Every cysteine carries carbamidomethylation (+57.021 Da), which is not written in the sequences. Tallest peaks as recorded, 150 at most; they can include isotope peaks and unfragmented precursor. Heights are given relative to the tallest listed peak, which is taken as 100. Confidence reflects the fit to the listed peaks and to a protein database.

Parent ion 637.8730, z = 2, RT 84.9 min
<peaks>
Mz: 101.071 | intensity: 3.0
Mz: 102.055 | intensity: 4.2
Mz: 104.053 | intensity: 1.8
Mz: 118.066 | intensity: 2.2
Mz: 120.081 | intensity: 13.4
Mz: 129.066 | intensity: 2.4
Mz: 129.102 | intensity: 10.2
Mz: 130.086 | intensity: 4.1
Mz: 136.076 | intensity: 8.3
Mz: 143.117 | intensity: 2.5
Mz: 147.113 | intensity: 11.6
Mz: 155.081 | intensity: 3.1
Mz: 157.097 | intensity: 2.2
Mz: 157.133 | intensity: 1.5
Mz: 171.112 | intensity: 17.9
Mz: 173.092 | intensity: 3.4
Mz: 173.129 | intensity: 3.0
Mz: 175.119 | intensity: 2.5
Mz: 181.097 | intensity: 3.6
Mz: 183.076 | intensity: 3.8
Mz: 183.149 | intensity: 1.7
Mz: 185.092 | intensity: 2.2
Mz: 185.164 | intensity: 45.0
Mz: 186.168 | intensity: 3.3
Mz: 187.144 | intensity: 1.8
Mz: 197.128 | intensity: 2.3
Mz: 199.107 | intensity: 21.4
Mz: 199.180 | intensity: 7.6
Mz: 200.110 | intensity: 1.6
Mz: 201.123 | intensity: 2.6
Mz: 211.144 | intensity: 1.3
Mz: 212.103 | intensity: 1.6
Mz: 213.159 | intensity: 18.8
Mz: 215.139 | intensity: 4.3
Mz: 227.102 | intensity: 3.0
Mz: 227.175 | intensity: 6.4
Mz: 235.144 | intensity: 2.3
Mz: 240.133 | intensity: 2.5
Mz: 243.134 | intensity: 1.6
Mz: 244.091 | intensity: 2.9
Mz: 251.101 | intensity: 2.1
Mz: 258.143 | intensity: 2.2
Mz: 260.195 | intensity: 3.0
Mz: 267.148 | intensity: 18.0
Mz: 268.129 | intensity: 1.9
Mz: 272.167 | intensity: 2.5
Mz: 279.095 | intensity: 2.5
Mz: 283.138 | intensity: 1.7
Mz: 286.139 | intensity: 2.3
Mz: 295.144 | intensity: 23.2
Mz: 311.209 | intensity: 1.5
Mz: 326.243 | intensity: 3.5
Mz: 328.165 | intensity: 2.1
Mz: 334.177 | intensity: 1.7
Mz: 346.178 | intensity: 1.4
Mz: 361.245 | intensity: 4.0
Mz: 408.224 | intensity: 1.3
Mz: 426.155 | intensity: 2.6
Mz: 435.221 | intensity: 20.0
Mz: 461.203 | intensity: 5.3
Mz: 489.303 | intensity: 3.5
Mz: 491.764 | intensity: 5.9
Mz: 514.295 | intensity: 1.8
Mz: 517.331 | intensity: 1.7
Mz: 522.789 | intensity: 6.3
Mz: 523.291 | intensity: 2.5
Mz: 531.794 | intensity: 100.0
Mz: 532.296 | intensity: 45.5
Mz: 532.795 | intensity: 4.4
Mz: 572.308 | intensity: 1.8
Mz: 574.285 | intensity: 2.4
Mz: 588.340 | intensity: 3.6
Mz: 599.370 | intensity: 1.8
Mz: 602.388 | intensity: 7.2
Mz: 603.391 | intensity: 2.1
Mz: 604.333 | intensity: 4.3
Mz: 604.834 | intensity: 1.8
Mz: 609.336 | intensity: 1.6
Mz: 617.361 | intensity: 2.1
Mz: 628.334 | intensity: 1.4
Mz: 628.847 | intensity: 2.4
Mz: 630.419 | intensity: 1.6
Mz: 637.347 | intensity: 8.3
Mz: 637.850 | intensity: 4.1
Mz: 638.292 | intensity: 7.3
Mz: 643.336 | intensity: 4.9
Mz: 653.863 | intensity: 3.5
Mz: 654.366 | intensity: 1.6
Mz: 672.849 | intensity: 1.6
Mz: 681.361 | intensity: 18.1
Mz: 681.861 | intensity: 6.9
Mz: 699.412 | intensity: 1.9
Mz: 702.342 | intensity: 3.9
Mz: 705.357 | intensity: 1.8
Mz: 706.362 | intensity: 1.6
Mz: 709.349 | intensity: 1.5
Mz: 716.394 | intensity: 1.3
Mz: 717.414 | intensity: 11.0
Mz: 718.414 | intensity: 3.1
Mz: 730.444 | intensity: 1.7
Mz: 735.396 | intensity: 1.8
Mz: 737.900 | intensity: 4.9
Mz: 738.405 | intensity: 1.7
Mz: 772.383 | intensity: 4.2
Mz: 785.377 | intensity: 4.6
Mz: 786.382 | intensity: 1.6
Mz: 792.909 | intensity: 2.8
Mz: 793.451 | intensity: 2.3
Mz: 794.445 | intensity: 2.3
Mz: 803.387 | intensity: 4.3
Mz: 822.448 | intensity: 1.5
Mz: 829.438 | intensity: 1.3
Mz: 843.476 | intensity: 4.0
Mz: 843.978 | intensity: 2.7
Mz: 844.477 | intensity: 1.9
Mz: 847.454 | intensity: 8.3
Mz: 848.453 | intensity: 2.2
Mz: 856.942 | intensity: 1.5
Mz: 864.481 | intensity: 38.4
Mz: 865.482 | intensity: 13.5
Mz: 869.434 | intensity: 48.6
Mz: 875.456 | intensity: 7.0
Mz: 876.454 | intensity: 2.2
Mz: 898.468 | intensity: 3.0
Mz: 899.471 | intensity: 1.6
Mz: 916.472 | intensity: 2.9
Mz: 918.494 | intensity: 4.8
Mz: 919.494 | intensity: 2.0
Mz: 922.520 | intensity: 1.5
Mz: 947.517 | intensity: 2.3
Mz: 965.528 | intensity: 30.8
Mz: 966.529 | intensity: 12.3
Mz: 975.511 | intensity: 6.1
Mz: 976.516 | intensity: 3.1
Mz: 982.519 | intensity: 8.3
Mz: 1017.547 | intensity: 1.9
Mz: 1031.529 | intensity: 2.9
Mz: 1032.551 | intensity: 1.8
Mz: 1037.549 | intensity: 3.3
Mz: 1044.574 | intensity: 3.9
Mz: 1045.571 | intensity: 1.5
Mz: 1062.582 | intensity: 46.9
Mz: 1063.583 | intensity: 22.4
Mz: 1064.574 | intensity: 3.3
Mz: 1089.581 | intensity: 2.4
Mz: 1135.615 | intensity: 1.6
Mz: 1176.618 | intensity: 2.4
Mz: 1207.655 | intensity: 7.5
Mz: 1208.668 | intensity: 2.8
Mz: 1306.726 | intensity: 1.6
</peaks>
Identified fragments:
  147.113 y1 +K
  260.195 y2 +I
  361.245 y3 +T
  489.303 y4 +Q
  602.388 y5 +L
  717.414 y6 +D
  864.481 y7 +F
  965.528 y8 +T
  1062.582 y9 +P
  531.794 y9^2+
  588.340 y10^2+ +L
  213.159 b2 +VL
  129.102 y1-18
  130.086 y1-17
  847.454 y7-17
  947.517 y8-18
  1044.574 y9-18
  522.789 y9-18^2+
  185.164 a2
  171.112 internal-PT-28
  181.097 internal-PT-18
  183.149 internal-LP-28
  187.144 internal-TI-28
  197.128 internal-TI-18
  199.107 internal-PT
  211.144 internal-LP
  215.139 internal-TI
  328.165 internal-PTF-18
  346.178 internal-PTF
  461.203 internal-PTFD
  574.285 internal-PTFDL
  702.342 internal-PTFDLQ
  101.071 imm(Q)
  120.081 imm(F)
  186.168 a2 M+1
  200.110 internal-PT M+1
  523.291 y9-18^2+ M+1
  532.296 y9^2+ M+1
  532.795 y9^2+ M+2
  603.391 y5 M+1
  718.414 y6 M+1
  848.453 y7-17 M+1
  865.482 y7 M+1
  966.529 y8 M+1
  1045.571 y9-18 M+1
  1063.583 y9 M+1
Likeliest peptide: VLPTFDLQTIK (firm, 99%)
Modifications: none
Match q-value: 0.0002
Probably mixed in: FFLPEEEIPR/2 at m/z 638.83, with y1 175.119, b2 295.144, b3 408.224, y4 514.295, y5 643.336, y6 772.383, y7 869.434, y8 982.519

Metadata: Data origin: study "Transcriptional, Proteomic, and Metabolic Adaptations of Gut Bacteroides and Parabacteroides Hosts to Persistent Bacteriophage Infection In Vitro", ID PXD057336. Enzyme used for proteolysis: trypsin. Acquired on Orbitrap Exploris 480 with HCD.